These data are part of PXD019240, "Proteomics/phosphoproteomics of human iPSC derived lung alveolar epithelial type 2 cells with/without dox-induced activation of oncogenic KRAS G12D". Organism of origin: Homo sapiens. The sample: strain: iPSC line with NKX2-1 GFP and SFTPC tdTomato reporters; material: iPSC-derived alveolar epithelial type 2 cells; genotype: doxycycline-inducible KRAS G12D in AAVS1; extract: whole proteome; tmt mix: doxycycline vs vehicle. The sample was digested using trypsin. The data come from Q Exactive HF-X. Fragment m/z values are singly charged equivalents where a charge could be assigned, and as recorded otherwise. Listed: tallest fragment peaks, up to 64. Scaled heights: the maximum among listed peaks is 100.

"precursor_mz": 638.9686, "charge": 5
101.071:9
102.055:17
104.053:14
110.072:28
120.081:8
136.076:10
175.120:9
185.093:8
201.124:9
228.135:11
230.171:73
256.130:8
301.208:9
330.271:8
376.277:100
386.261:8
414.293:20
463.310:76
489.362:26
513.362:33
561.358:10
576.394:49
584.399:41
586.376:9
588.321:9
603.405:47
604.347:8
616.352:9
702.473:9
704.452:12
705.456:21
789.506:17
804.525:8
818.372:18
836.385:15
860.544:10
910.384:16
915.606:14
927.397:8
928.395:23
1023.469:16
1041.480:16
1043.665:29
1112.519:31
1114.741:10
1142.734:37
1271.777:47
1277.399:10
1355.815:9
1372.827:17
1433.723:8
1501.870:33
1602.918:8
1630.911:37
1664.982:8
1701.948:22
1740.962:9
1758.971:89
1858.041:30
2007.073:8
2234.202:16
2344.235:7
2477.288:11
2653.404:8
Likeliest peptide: K(tmt)AEK(tmt)QVETEEAGVVTTATASVNLK(tmt)
How sure: 0.99
Calculated monoisotopic mass: 3189.8065 Da | Precursor error: +0.0 ppm | Source protein: PC4 and SFRS1-interacting protein (PSIP1, O75475) | Observed mass: 3189.807 Da
Peak identities:
101.071,imm(Q)
102.055,imm(E)
201.124,internal VT
228.135,internal QV
230.171,intact tag
330.271,a1
376.277,y1
489.362,y2
586.376,y3-NH3
603.405,y3
702.473,y4
789.506,y5
860.544,y6
915.606,b4
1043.665,b5
1114.741,a6
1142.734,b6
1271.777,b7
1372.827,b8
1501.870,b9
1602.918,a10
1630.911,b10
1701.948,b11
1740.962,b12-H2O
1758.971,b12
1858.041,b13